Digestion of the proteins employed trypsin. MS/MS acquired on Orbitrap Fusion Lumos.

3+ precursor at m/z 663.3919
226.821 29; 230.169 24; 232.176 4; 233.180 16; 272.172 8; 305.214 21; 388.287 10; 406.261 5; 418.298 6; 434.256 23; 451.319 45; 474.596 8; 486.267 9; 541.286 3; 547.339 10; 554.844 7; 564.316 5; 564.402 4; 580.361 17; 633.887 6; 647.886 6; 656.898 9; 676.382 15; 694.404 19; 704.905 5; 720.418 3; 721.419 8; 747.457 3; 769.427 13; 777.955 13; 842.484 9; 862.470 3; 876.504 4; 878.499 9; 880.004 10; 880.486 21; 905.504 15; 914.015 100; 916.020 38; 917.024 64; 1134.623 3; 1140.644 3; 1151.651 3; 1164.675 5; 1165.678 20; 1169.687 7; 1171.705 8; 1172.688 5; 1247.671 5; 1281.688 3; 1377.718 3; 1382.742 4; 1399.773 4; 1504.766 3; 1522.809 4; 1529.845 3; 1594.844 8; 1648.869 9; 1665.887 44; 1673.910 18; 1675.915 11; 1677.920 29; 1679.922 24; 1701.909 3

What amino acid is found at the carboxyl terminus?
K (lysine).

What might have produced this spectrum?
* [TMTpro]-EIEK[TMTpro]WNEK[TMTpro] (confident, 99%)

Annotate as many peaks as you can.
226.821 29 ?; 230.169 24 ?; 232.176 4 ?; 233.180 16 ?; 272.172 8 ?; 305.214 21 intact tag; 388.287 10 ?; 406.261 5 a1; 418.298 6 ?; 434.256 23 b1; 451.319 45 y1; 474.596 8 ?; 486.267 9 ?; 541.286 3 ?; 547.339 10 b2; 554.844 7 b4 2+; 564.316 5 ?; 564.402 4 ?; 580.361 17 y2; 633.887 6 ?; 647.886 6 b5 2+; 656.898 9 y5 2+; 676.382 15 b3; 694.404 19 y3; 704.905 5 b6 2+; 720.418 3 ?; 721.419 8 y6 2+; 747.457 3 ?; 769.427 13 b7 2+; 777.955 13 y7 2+; 842.484 9 ?; 862.470 3 y4-H2O; 876.504 4 ?; 878.499 9 ?; 880.004 10 ?; 880.486 21 y4; 905.504 15 ?; 914.015 100 ?; 916.020 38 ?; 917.024 64 ?; 1134.623 3 ?; 1140.644 3 ?; 1151.651 3 ?; 1164.675 5 ?; 1165.678 20 ?; 1169.687 7 ?; 1171.705 8 ?; 1172.688 5 ?; 1247.671 5 ?; 1281.688 3 ?; 1377.718 3 ?; 1382.742 4 ?; 1399.773 4 ?; 1504.766 3 ?; 1522.809 4 ?; 1529.845 3 ?; 1594.844 8 ?; 1648.869 9 ?; 1665.887 44 ?; 1673.910 18 ?; 1675.915 11 ?; 1677.920 29 ?; 1679.922 24 ?; 1701.909 3 ?

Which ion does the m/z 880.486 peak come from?
m/z 880.486 is labelled y4, which refers to the last 4 residues (WNEK), charge 1+.

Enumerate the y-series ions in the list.
y1, y2, y3, y4, y5, y6 and y7.

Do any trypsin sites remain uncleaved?
1 altogether: after K4.